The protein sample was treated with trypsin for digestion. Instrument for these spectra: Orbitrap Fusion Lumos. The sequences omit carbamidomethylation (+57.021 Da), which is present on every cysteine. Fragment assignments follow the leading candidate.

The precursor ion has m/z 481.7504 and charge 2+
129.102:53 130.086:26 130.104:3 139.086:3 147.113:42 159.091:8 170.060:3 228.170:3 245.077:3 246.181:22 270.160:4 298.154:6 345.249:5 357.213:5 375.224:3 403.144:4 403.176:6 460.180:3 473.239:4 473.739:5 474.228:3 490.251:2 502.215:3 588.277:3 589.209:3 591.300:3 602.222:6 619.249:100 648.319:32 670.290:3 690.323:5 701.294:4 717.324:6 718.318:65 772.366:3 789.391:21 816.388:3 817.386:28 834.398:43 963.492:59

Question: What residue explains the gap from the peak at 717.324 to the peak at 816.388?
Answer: With a residue mass of 99.068, valine (V) matches the gap of 99.064.

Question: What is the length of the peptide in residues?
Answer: Residue count: 8.

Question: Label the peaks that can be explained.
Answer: y1-18 at 129.102 | y1-17 at 130.086 | y1-18+i at 130.104 | y1 at 147.113 | Imm-W at 159.091 | y2-18 at 228.170 | y2 at 246.181 | b2-17 at 298.154 | y3-18 at 357.213 | y3 at 375.224 | internal GTDE at 403.144 | internal WGTD at 460.180 | prec-17^2 at 473.239 | y4 at 490.251 | b5 at 588.277 | y5 at 591.300 | y6 at 648.319 | b6 at 717.324 | b7 at 816.388 | y7 at 834.398

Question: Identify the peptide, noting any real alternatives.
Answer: KWGTDEVK
Estimated probability: 99%

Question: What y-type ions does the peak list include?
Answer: y1, y2, y3, y4, y5, y6 and y7.